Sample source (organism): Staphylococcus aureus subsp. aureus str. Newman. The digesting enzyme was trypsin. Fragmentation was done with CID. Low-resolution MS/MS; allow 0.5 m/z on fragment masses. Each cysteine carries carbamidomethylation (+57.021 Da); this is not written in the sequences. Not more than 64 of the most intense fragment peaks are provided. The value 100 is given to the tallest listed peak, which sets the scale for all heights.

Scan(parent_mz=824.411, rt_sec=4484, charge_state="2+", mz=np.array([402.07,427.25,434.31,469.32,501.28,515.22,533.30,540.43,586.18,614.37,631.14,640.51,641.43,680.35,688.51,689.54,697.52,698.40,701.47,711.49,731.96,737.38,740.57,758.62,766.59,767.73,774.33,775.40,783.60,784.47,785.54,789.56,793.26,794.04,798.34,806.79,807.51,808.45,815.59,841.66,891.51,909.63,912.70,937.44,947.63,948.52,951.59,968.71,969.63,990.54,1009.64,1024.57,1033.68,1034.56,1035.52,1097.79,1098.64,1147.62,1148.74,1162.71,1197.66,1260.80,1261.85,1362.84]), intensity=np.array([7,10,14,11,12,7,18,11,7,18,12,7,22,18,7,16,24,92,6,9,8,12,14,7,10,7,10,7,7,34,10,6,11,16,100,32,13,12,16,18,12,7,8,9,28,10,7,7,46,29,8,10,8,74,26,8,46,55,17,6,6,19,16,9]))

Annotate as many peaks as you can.
640.51 is y5 | 697.52 is y6 +G | 784.47 is y7 +S | 947.63 is y8 +Y | 1034.56 is y9 +S | 1147.62 is y10 +I | 1260.80 is y11 +I | 631.14 is y11++ | 501.28 is b5 | 614.37 is b6 +I | 701.47 is b7 +S | 951.59 is b9 +YS | 680.35 is y6-NH3 | 990.54 is b10-H2O | 815.59 is precursor-H2O++ | 785.54 is y7 iso1 | 948.52 is y8 iso1 | 1035.52 is y9 iso1 | 1148.74 is y10 iso1 | 1261.85 is y11 iso1

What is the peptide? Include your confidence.
VAGCIISYSGENELK[Label:13C(6)15N(2)] (99%)

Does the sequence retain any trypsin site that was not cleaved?
No site was missed.

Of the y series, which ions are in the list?
y5, y6, y7, y8, y9, y10 and y11.

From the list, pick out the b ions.
b5, b6, b7 and b9.